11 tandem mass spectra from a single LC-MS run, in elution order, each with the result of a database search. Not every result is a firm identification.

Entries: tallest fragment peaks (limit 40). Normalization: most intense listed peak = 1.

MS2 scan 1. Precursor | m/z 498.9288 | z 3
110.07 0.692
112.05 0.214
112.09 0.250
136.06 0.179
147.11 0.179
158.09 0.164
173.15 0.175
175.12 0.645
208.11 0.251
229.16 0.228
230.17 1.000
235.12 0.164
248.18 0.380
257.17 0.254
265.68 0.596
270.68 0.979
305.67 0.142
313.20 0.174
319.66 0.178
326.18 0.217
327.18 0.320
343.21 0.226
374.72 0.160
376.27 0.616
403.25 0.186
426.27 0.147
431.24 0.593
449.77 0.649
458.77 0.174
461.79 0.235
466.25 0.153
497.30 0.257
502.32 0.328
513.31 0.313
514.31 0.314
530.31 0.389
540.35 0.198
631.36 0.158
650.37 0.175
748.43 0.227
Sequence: (tmt)-GSGVTSS(ph)PHK(tmt)
How sure: 85%
Not ruled out: (tmt)-GSGVTS(ph)SPHK(tmt), 10%
Same sequence; the site is what is uncertain.
Precursor error: +0.0 ppm
Intensity explained: 33%
Protein: Microtubule cross-linking factor 1 (MTCL1, Q9Y4B5)
Order taken from the database: G1-G3, S6-P8
Fragment ions, taking the likeliest candidate: 376.27 y1 | 257.17 y2++ | 431.24 b3 | 530.31 b4 | 631.36 b5 | 403.25 a3 | 502.32 a4 | 110.07 immonium H | 230.17 intact tag

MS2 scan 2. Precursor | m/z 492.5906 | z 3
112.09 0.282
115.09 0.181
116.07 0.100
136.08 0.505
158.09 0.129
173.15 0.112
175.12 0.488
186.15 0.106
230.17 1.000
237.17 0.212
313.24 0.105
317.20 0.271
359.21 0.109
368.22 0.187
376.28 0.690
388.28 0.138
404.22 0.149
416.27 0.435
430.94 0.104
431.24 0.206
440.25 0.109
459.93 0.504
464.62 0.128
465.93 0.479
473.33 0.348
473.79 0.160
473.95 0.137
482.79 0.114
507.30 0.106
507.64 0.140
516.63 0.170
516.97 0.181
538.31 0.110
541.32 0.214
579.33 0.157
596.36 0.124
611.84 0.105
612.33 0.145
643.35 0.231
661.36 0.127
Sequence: (tmt)-SVYRGS(ph)LTQR
How sure: 95%
Not ruled out: (tmt)-SVYRGSLT(ph)QR, 5%
Same sequence; the site is what is uncertain.
Precursor error: +0.2 ppm
Intensity explained: 53%
Protein: Melanophilin (MLPH, Q9BV36)
Order taken from the database: G5-L7, T8-Q9
Fragment ions, taking the likeliest candidate: 175.12 y1 | 404.22 y3 | 317.20 b1 | 416.27 b2 | 579.33 b3 | 368.22 b4++ | 158.09 y1-NH3 | 643.35 y6-H3PO4 | 359.21 b4-H2O++ | 431.24 b6-H3PO4++ | 538.31 b8-H3PO4++ | 388.28 a2 | 459.93 p-H3PO4+++ | 112.09 immonium R-NH3 | 136.08 immonium Y | 230.17 intact tag

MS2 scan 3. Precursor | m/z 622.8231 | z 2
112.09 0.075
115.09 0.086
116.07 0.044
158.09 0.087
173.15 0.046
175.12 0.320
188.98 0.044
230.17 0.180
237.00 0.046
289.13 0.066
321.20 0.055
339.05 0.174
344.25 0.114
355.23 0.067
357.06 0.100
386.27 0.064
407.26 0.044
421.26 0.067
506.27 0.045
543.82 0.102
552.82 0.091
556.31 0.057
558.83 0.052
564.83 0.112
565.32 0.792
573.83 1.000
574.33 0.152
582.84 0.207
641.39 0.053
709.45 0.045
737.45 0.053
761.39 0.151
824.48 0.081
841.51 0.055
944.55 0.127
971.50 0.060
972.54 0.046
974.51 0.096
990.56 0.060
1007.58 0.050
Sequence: (tmt)-RSVS(ph)LSMR
How sure: 65%
Not ruled out: (tmt)-RS(ph)VSLSMR, 25%
Same sequence; the site is what is uncertain.
Protein: BCL2/adenovirus E1B 19 kDa protein-interacting protein 3-like (BNIP3L, O60238)
Fragment ions, taking the likeliest candidate: 175.12 y1 | 506.27 y4 | 386.27 b1 | 158.09 y1-NH3 | 289.13 y2-NH3 | 761.39 y7-H3PO4 | 641.39 b4-H3PO4 | 321.20 b4-H3PO4++ | 841.51 b6-H3PO4 | 421.26 b6-H3PO4++ | 972.54 b7-H3PO4 | 573.83 p-H3PO4++ | 112.09 immonium R-NH3 | 230.17 intact tag

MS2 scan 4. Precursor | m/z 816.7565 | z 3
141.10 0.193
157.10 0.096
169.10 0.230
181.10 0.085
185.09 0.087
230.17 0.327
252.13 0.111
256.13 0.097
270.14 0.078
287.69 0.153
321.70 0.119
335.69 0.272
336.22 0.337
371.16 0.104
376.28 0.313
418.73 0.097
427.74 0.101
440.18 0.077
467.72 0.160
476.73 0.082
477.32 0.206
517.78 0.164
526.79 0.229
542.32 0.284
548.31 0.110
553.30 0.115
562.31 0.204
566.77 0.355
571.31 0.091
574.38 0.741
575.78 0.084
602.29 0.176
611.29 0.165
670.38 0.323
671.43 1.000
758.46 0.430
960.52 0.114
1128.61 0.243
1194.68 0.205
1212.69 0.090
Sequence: (tmt)-RSS(ph)QPSPTAVPASDSPPTK(tmt)
How sure: 60%
Not ruled out: (tmt)-RS(ph)SQPSPTAVPASDSPPTK(tmt), 35%
Same sequence; the site is what is uncertain.
Protein: MAP7 domain-containing protein 1 (MAP7D1, Q3KQU3)
Fragment ions, taking the likeliest candidate: 376.28 y1 | 477.32 y2 | 574.38 y3 | 287.69 y3++ | 671.43 y4 | 336.22 y4++ | 758.46 y5 | 960.52 y7 | 1128.61 y9 | 476.73 b6++ | 575.78 b8++ | 611.29 b9++ | 542.32 b3-H3PO4 | 670.38 b4-H3PO4 | 335.69 b4-H3PO4++ | 427.74 b6-H3PO4++ | 467.72 b6-H2O++ | 526.79 b8-H3PO4++ | 566.77 b8-H2O++ | 562.31 b9-H3PO4++ | 602.29 b9-H2O++ | 141.10 PA-CO internal | 157.10 PS-CO internal | 169.10 PA internal | 185.09 PS internal | 252.13 PTA-H2O internal | 256.13 PAS internal | 270.14 PTA internal | 371.16 PASD internal | 230.17 intact tag

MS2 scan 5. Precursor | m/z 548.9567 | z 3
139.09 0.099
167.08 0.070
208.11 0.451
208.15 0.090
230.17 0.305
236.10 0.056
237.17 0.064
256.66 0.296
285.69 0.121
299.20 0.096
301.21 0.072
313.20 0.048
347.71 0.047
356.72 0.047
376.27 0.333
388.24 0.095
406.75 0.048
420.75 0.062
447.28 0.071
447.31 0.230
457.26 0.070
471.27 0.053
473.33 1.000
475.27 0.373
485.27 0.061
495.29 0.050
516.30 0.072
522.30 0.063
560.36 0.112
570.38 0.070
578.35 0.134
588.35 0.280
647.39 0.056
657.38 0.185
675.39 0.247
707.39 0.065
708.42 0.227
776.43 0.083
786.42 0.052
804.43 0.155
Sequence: (tmt)-RGS(ph)LSQEMAK(tmt)
How sure: 98%
Precursor error: +0.7 ppm
Intensity explained: 27%
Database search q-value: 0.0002
Protein: Biorientation of chromosomes in cell division protein 1-like 1 (BOD1L1, Q8NFC6)
Order taken from the database: R1-Q6
Fragment ions: 376.27 y1 | 447.31 y2 | 578.35 y3 | 707.39 y4 | 256.66 b3-H3PO4++ | 313.20 b4-H3PO4++ | 356.72 b5-H3PO4++ | 420.75 b6-H3PO4++ | 485.27 b7-H3PO4++ | 516.30 p-H3PO4+++ | 230.17 intact tag

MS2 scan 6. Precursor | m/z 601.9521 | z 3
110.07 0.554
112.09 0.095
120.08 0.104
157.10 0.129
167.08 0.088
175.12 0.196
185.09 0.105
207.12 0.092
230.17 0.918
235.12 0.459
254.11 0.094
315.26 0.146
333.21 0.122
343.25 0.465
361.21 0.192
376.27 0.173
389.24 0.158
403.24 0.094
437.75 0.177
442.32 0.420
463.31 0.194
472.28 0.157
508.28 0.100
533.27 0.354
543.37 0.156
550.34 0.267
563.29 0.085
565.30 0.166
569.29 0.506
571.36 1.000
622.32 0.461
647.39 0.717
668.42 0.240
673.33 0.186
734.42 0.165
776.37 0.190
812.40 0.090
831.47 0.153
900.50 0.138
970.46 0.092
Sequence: (tmt)-MFGGPGTAS(ph)RPSSSR
How sure: 50%
Not ruled out: (tmt)-MFGGPGT(ph)ASRPSSSR, 40%
Same sequence; the site is what is uncertain.
Protein: Vimentin (VIM, P08670)
Fragment ions, taking the likeliest candidate: 175.12 y1 | 533.27 y5 | 361.21 b1 | 508.28 b2 | 565.30 b3 | 622.32 b4 | 673.33 y14-H3PO4++ | 333.21 a1 | 569.29 p-H3PO4+++ | 112.09 immonium R-NH3 | 120.08 immonium F | 230.17 intact tag

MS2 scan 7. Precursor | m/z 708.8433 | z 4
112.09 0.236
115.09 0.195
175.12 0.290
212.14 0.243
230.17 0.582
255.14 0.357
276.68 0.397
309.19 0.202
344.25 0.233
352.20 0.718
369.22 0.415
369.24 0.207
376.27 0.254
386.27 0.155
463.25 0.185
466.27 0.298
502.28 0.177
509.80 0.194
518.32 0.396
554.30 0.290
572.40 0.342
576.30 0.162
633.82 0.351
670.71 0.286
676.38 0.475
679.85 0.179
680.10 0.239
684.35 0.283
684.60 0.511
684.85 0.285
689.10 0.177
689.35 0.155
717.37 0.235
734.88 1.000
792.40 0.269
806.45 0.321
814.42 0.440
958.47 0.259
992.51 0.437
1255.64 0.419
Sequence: (tmt)-RPS(ph)GTGTGPEDGRPSLGSPYGQPPR
How sure: 85%
Not ruled out: (tmt)-RPSGT(ph)GTGPEDGRPSLGSPYGQPPR, 10%
Same sequence; the site is what is uncertain.
Precursor error: -4.0 ppm
Intensity explained: 61%
Protein: PDZ and LIM domain protein 4 (PDLIM4, P50479)
Order taken from the database: P2-E10, G12-R13, P14-L16, G17-S18, G21-Q22
Fragment ions, taking the likeliest candidate: 175.12 y1 | 369.22 y3 | 554.30 y5 | 717.37 y6 | 814.42 y7 | 958.47 y9 | 1255.64 y12 | 734.88 y14++ | 792.40 y15++ | 386.27 b1 | 255.14 y2-NH3 | 352.20 y3-NH3 | 276.68 b3-H3PO4++ | 463.25 b8-H3PO4++ | 576.30 b10-H3PO4++ | 633.82 b11-H3PO4++ | 684.35 p-H3PO4++++ | 112.09 immonium R-NH3 | 230.17 intact tag | 684.60 p-H3PO4++++ isotope | 684.85 p-H3PO4++++ 2nd isotope

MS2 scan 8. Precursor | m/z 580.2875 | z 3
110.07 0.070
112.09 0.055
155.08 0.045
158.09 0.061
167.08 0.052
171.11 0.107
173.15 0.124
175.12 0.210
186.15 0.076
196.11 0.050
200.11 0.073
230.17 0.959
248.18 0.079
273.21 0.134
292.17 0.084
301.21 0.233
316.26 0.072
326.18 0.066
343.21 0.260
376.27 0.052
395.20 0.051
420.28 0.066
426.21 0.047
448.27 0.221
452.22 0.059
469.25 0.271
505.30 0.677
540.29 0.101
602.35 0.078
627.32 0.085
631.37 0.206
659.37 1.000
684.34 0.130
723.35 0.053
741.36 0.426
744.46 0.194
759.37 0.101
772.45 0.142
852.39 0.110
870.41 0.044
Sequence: (tmt)-AFGPGLQGGSAGS(ph)PAR
How sure: 99%
Precursor error: +0.2 ppm
Intensity explained: 83%
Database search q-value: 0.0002
Protein: Filamin-A (FLNA, P21333)
Order taken from the database: Q7-S13, P14-A15
Fragment ions: 175.12 y1 | 343.21 y3 | 301.21 b1 | 448.27 b2 | 505.30 b3 | 602.35 b4 | 659.37 b5 | 772.45 b6 | 158.09 y1-NH3 | 326.18 y3-NH3 | 469.25 y5-H3PO4 | 540.29 y6-H3PO4 | 627.32 y7-H3PO4 | 684.34 y8-H3PO4 | 741.36 y9-H3PO4 | 273.21 a1 | 420.28 a2 | 631.37 a5 | 744.46 a6 | 155.08 GP internal | 171.11 GL internal | 112.09 immonium R-NH3 | 230.17 intact tag

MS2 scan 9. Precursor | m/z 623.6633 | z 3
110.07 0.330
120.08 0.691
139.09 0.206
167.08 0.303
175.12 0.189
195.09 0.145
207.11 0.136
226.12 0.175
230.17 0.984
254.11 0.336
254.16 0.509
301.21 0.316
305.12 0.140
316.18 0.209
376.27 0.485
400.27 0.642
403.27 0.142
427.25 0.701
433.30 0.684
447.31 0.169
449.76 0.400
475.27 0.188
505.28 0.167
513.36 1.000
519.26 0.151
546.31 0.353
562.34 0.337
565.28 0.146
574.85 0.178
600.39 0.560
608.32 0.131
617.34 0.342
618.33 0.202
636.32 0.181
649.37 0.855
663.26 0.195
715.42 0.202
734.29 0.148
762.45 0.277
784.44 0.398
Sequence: (tmt)-AVLSDS(ph)PQLSEGK(tmt)
How sure: 99%
Precursor error: -0.9 ppm
Intensity explained: 51%
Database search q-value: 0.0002
Protein: HAUS augmin-like complex subunit 6 (HAUS6, Q7Z4H7)
Order taken from the database: S6-Q8
Fragment ions: 376.27 y1 | 433.30 y2 | 562.34 y3 | 649.37 y4 | 762.45 y5 | 301.21 b1 | 400.27 b2 | 513.36 b3 | 600.39 b4 | 715.42 b5 | 316.18 y4-H2O++ | 784.44 b6-H3PO4 | 226.12 PQ internal | 230.17 intact tag

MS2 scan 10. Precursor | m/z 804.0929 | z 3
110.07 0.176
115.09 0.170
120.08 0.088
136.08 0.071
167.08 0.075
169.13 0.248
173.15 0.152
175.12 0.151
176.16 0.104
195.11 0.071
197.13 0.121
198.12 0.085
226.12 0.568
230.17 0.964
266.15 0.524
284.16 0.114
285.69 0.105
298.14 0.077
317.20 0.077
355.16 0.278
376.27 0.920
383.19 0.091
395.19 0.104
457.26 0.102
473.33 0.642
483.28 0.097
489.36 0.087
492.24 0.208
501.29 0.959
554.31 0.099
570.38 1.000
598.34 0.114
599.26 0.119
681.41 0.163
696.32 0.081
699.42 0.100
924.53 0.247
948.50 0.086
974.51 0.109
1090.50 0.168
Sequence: (tmt)-STT(ph)PPPAEPVSLPQEPPK(tmt)
How sure: 65%
Not ruled out: (tmt)-ST(ph)TPPPAEPVSLPQEPPK(tmt), 30%
Same sequence; the site is what is uncertain.
Protein: Ras GTPase-activating protein-binding protein 2 (G3BP2, Q9UN86)
Fragment ions, taking the likeliest candidate: 376.27 y1 | 473.33 y2 | 570.38 y3 | 285.69 y3++ | 699.42 y4 | 924.53 y6 | 317.20 b1 | 599.26 b3 | 696.32 b4 | 1090.50 b8 | 681.41 y4-H2O | 554.31 y8-NH3++ | 501.29 b3-H3PO4 | 598.34 b4-H3PO4 | 169.13 PV-CO internal | 195.11 PP internal | 197.13 PV internal | 198.12 PQ-CO internal | 226.12 PQ internal | 266.15 PPA internal | 284.16 PVS internal | 298.14 PAE internal | 355.16 PQE internal | 395.19 PPAE internal | 492.24 PPPAE internal | 230.17 intact tag

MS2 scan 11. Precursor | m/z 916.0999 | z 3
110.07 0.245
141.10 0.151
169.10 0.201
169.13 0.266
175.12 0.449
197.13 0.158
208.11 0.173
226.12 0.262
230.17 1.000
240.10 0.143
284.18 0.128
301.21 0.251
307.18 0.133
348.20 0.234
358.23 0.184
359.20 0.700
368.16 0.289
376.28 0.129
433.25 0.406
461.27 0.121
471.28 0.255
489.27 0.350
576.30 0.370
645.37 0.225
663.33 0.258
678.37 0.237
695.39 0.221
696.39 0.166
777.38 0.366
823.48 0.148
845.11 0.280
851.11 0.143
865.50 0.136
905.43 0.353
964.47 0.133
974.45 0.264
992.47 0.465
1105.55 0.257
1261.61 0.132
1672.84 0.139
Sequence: (tmt)-AGMSSNQSISS(ph)PVLDAVPRT(ph)PSR
How sure: 85%
Not ruled out: (tmt)-AGMSSNQSIS(ph)SPVLDAVPRT(ph)PSR, 15%
Same sequence; the site is what is uncertain.
Precursor error: +0.6 ppm
Intensity explained: 69%
Protein: Serine/arginine repetitive matrix protein 2 (SRRM2, Q9UQ35)
Order taken from the database: S10-T20, P21-S22
Fragment ions, taking the likeliest candidate: 175.12 y1 | 359.20 y3 | 301.21 b1 | 358.23 b2 | 489.27 b3 | 576.30 b4 | 663.33 b5 | 777.38 b6 | 905.43 b7 | 992.47 b8 | 1105.55 b9 | 695.39 y6-H3PO4 | 348.20 y6-H3PO4++ | 865.50 y8-H3PO4 | 433.25 y8-H3PO4++ | 645.37 y12-H3PO4++ | 974.45 b8-H2O | 1261.61 b11-H3PO4 | 461.27 a3 | 964.47 a8 | 169.13 PV-CO internal | 197.13 PV internal | 230.17 intact tag

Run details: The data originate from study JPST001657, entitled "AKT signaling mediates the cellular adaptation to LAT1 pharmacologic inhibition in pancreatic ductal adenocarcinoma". The sample was taken from Homo sapiens. Enzyme: trypsin. The experiment used Q Exactive as its mass spectrometer.